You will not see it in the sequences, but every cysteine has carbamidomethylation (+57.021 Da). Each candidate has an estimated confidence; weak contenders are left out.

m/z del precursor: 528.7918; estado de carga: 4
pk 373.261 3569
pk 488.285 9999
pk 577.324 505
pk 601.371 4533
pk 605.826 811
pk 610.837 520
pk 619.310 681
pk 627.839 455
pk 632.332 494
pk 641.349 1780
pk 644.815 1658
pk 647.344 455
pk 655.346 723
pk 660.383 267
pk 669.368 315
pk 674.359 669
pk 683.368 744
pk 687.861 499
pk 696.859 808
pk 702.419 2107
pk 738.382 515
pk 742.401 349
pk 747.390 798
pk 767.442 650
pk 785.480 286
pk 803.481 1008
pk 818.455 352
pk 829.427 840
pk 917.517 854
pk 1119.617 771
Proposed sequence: AGTYDEKKLFGVTTLDVVR (0.90)
Error: +5.6 ppm; Bond coverage: 5 of 18
Fragment matches:
373.261: y3 +VVR
488.285: y4 +D
601.371: y5 +L
702.419: y6 +T
655.346: b12 2+
696.859: b13-H2O 2+
747.390: b14-H2O 2+

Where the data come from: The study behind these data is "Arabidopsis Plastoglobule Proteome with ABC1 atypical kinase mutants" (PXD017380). Biological source: Arabidopsis thaliana. Sample conditions: strain: Col-0; time: 2.5 weeks growth; medium: soil, 16 hour photoperiod. Cleaved with trypsin. Acquired on Q Exactive.